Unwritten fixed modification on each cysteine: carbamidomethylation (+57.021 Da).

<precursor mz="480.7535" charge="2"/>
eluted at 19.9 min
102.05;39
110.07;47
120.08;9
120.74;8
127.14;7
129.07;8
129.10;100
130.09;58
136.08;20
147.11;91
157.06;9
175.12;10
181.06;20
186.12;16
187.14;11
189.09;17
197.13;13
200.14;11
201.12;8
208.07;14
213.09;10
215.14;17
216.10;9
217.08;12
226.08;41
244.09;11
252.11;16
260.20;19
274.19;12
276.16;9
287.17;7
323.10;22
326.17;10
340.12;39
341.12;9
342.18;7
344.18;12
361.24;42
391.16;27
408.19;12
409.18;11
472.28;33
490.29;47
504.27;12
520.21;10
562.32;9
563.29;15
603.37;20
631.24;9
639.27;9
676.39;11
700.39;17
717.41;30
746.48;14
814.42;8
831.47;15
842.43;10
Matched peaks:
147.11	y1+ +K
260.20	y2+ +I
361.24	y3+ +T
490.29	y4+ +E
603.37	y5+ +L
717.41	y6+ +N
831.47	y7+ +N
244.09	b2+ +EN
129.10	y1-H2O+
130.09	y1-NH3+
472.28	y4-H2O+
700.39	y6-NH3+
814.42	y7-NH3+
226.08	b2-H2O+
340.12	b3-H2O+
102.05	a1+
216.10	a2+
187.14	internal-TI-CO
197.13	internal-TI-H2O
215.14	internal-TI
342.18	internal-NNL
344.18	internal-LET
Best match: ENNLETIK, probability 99%
Chemical formula: C40H69N11O16
Matched intensity: 60%
Bond coverage: 7 of 7
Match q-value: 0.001
Precursor neutral mass: 959.492 Da
Order taken from the database: none

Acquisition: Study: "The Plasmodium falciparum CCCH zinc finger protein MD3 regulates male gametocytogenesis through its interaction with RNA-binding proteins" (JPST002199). The sample: organism: Plasmodium falciparum. The peptides result from digestion with trypsin. Fragmentation type: HCD.